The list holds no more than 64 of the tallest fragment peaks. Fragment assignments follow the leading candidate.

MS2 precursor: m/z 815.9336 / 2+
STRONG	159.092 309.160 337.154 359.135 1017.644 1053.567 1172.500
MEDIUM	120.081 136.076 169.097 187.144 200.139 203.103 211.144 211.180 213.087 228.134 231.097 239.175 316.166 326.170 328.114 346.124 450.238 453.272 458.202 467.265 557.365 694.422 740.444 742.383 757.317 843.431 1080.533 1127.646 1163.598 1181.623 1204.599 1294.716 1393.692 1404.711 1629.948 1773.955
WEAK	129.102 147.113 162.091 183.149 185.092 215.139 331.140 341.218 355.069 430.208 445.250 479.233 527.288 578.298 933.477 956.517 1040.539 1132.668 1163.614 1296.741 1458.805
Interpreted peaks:
445.250: y4
742.383: y7 +PAE
843.431: y8 +T
956.517: y9 +L
1053.567: y10 +P
527.288: y10++
1181.623: y11 +Q
1294.716: y12 +L
337.154: b2 +(+26.02)-FY
450.238: b3 +L
578.298: b4 +Q
1163.614: y11-H2O
1040.539: b9-NH3
309.160: a2
120.081: F immonium
136.076: Y immonium
Putative IDs:
* (+26.02)-FYLQPLTPAEAAQR - fair
Neutral mass: 1629.853 Da

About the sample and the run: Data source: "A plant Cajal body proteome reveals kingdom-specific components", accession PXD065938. This sample is of Nicotiana benthamiana origin. Conditions of this sample: material: leaf nuclear fractions and isolated Cajal bodies; extract: fluorescence-activated sorted nuclei and particles, crosslink reversed; method: label-free, Orbitrap Exploris 480, top20 HCD; pooled peak list. Proteins were digested with trypsin. Charge deconvolution was applied to those fragments whose charge was readable.